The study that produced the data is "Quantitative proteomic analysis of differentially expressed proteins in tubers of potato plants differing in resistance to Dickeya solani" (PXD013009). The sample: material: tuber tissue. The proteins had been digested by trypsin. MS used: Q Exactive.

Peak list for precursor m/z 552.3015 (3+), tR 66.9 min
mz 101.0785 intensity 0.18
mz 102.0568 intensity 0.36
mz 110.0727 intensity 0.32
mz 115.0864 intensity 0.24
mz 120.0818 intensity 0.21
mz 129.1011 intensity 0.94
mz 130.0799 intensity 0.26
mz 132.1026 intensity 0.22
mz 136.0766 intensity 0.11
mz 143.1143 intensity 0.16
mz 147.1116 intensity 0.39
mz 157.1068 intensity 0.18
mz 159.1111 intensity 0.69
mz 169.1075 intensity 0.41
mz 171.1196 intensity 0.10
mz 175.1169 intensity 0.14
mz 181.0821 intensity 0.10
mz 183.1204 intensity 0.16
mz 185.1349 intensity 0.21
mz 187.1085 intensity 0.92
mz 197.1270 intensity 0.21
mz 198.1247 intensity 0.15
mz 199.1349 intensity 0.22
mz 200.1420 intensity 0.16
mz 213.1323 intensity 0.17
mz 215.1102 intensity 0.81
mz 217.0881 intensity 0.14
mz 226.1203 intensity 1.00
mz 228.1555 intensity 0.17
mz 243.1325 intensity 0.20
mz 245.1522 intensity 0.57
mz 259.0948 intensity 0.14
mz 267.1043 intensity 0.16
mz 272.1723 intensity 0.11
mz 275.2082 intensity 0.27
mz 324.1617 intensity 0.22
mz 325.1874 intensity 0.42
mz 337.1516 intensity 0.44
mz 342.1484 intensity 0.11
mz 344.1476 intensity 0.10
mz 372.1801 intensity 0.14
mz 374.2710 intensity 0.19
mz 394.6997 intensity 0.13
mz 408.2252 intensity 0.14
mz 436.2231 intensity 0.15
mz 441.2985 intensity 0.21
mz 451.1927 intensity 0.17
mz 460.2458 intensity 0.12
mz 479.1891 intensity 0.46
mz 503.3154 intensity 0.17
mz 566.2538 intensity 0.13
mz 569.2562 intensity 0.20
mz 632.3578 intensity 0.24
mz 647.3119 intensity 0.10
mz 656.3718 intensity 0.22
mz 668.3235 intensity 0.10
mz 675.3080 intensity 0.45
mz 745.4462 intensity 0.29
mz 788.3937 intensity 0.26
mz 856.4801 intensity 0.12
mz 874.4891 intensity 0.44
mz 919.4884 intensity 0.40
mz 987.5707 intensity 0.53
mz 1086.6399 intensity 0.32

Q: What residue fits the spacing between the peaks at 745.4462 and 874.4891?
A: With a residue mass of 129.0426, glutamate (E) matches the gap of 129.0429.

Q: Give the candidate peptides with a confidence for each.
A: {"VDEPQVLEIEEVKK": "almost certain"}

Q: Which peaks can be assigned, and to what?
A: 147.1116 = y1 +K; 275.2082 = y2 +K; 374.2710 = y3 +V; 503.3154 = y4 +E; 632.3578 = y5 +E; 745.4462 = y6 +I; 874.4891 = y7 +E; 987.5707 = y8 +L; 1086.6399 = y9 +V; 656.3718 = y11²⁺ +PQ; 344.1476 = b3 +VDE; 569.2562 = b5 +PQ; 668.3235 = b6 +V; 129.1011 = y1-H2O; 856.4801 = y7-H2O; 187.1085 = a2; 325.1874 = int. PQV

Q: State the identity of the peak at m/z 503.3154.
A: m/z 503.3154 corresponds to y4, i.e. the last 4 residues (EVKK), charge 1+.

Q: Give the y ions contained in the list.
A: y1, y2, y3, y4, y5, y6, y7, y8, y9 and y11.

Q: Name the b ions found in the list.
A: b3, b5 and b6.